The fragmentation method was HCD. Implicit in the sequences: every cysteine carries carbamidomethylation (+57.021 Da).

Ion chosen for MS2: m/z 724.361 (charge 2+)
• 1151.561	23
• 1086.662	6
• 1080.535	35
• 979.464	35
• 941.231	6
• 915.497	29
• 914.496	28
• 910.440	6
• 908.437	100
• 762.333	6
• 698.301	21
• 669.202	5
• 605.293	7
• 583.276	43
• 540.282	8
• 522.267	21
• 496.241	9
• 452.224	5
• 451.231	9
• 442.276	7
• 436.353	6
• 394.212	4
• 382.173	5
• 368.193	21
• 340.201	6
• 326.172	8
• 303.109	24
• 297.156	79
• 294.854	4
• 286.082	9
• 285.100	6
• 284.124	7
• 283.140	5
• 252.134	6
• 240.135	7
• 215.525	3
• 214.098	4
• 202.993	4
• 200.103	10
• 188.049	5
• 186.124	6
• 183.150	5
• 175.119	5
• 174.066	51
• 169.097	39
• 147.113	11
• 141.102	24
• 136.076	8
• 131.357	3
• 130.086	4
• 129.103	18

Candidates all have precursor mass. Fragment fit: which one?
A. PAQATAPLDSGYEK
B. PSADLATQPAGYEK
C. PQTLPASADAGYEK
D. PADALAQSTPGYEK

A, peptide PAQATAPLDSGYEK. Counting the matched b and y ions gives 12 for A, 2 for B, 2 for C and 4 for D.

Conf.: high
Explained peaks: 147.113 [y1]; 496.241 [y4]; 583.276 [y5]; 698.301 [y6]; 908.437 [y8]; 979.464 [y9]; 1080.535 [y10]; 1151.561 [y11]; 169.097 [b2]; 297.156 [b3]; 368.193 [b4]; 540.282 [b6]; 129.103 [y1-H2O]; 130.086 [y1-NH3]; 451.231 [b5-H2O]; 522.267 [b6-H2O]; 141.102 [a2]; 340.201 [a4]; 200.103 [AQ internal]; 326.172 [PLD internal]; 136.076 [Y immonium]